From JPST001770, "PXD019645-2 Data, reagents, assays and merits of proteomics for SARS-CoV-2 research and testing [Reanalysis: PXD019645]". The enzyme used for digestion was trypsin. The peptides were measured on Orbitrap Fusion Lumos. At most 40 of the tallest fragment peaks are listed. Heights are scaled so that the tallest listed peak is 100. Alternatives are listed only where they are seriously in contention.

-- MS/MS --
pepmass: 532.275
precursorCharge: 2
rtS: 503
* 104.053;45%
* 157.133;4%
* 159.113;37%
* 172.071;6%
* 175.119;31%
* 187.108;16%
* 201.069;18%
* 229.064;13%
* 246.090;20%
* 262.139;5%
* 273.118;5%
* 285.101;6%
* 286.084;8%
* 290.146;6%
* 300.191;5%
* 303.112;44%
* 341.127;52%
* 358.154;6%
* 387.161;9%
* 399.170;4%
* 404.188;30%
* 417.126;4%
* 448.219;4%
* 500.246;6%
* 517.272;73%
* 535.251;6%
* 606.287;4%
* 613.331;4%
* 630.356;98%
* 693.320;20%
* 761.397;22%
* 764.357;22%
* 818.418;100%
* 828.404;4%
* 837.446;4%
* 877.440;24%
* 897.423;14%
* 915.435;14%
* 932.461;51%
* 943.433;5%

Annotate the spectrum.
  262.139 y2 +DK
  448.219 y3 +W
  535.251 y4 +S
  606.287 y5 +A
  693.320 y6 +S
  764.357 y7 +A
  877.440 y8 +L
  187.108 b2 +SV
  300.191 b3 +L
  159.113 a2

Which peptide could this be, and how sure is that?
SVLASASWDK
Conf.: 0.99
Next best: none

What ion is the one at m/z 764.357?
The peak at m/z 764.357 comes from y7, that is, the last 7 residues (ASASWDK), charge 1+.

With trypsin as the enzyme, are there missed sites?
None were missed.

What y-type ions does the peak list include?
y2, y3, y4, y5, y6, y7 and y8.

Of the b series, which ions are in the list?
b2 and b3.